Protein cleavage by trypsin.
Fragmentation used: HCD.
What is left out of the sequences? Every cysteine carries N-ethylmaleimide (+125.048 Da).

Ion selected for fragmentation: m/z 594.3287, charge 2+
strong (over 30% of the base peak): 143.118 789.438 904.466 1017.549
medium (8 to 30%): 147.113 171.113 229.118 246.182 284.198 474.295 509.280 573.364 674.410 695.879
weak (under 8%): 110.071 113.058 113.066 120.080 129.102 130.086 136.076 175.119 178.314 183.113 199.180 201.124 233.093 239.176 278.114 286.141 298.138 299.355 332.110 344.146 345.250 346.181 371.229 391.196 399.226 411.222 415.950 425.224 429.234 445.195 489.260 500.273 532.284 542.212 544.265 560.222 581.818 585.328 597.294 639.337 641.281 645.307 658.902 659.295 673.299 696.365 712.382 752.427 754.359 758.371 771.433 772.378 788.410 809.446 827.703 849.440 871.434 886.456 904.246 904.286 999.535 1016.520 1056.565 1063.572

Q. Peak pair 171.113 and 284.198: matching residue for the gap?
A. The observed gap, 113.085, agrees with the residue mass of leucine or isoleucine (L/I), 113.084.

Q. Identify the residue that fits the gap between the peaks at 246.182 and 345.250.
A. Gap 99.068: valine (V), residue mass 99.068.

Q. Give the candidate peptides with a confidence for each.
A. GLLDDTVEVVK - 0.99

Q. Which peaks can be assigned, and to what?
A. y1 at 147.113, y2 at 246.182, y3 at 345.250, y4 at 474.295, y5 at 573.364, y6 at 674.410, y7 at 789.438, y8 at 904.466, y9 at 1017.549, y9^2+ at 509.280, b2 at 171.113, b3 at 284.198, b4 at 399.226, y1-H2O at 129.102, y1-NH3 at 130.086, y7-H2O at 771.433, y8-H2O at 886.456, y9-H2O at 999.535, y9-H2O^2+ at 500.273, b6-H2O at 597.294, b7-H2O at 696.365, a2 at 143.118, a4 at 371.229, parent-H2O^2+ at 585.328, TV-H2O internal at 183.113, TV internal at 201.124, LD internal at 229.118, DDT internal at 332.110, LDD internal at 344.146, TVEV internal at 429.234, LDDT internal at 445.195

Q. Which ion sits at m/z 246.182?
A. Peak m/z 246.182 -> y2: the last 2 residues (VK), charge 1+.

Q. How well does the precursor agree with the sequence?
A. Expected m/z 594.3295; deviation -1.4 ppm.

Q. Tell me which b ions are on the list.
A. b2, b3 and b4.

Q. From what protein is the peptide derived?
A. Ubiquitin carboxyl-terminal hydrolase (Rt10032_c26g6818, A0A511KR09, Rhodotorula toruloides), residues 202 to 212 (not unique: other genes encoding it, 2).